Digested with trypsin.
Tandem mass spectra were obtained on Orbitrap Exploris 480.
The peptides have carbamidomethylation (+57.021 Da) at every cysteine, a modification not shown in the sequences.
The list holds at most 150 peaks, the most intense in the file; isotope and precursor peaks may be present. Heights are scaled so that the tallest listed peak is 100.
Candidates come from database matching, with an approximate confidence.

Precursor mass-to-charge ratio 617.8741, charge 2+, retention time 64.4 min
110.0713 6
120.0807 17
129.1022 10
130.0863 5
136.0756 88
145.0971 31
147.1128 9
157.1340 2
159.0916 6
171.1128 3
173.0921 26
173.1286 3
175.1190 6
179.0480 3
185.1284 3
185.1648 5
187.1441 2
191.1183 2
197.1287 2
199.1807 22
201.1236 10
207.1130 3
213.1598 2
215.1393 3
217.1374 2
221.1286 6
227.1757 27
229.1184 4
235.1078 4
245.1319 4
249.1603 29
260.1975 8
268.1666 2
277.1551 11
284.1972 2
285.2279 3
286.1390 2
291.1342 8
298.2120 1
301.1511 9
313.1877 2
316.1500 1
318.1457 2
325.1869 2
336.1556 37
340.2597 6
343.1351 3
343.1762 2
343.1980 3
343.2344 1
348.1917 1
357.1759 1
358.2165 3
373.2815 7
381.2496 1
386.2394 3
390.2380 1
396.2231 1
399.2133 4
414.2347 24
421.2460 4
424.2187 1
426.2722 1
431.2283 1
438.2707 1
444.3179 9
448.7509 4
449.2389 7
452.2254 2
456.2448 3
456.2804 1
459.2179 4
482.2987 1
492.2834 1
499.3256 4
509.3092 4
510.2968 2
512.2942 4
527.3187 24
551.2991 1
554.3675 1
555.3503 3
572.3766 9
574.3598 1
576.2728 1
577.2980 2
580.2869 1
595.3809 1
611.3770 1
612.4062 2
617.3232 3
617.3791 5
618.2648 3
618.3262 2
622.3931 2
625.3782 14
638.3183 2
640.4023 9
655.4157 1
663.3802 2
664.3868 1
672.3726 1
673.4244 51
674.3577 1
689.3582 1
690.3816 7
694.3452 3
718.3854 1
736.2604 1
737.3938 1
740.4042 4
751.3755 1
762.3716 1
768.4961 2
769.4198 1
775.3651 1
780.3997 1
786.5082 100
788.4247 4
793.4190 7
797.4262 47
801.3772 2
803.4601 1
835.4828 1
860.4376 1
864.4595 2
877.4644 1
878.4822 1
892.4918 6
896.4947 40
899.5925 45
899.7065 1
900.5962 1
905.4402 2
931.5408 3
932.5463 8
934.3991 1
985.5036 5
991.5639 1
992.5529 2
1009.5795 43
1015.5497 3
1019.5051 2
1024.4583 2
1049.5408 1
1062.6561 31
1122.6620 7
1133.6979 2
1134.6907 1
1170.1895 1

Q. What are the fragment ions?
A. 147.1128 y1; 260.1975 y2; 373.2815 y3; 444.3179 y4; 572.3766 y5; 673.4244 y6; 786.5082 y7; 899.5925 y8; 1062.6561 y9; 1133.6979 y10; 173.0921 b2; 336.1556 b3; 449.2389 b4; 129.1022 y1-18; 130.0863 y1-17; 555.3503 y5-17; 655.4157 y6-18; 768.4961 y7-18; 318.1457 b3-18; 431.2283 b4-18; 145.0971 a2; 421.2460 a4; 157.1340 internal AI-28; 185.1284 internal AI; 187.1441 internal IT-28; 197.1287 internal IT-18; 199.1807 internal II-28; 207.1130 internal AY-28; 215.1393 internal IT; 227.1757 internal II; 235.1078 internal AY; 249.1603 internal YI-28; 277.1551 internal YI; 298.2120 internal AIL; 301.1511 internal TQA; 313.1877 internal QAI; 325.1869 internal ITQ-18; 343.1980 internal ITQ; 348.1917 internal AYI; 390.2380 internal YII; 414.2347 internal ITQA; 426.2722 internal QAIL; 456.2804 internal IITQ; 136.0756 imm. Y; 900.5962 y8 iso1

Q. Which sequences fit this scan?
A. TAYIITQAILK (confidence 99%)

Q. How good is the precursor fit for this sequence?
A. Since the calculated m/z is 617.8739, the error works out to +0.3 ppm.

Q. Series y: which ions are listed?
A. y1, y2, y3, y4, y5, y6, y7, y8, y9 and y10.

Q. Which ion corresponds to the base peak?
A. m/z 786.5082 is identified as y7, representing the last 7 residues (ITQAILK), charge 1+.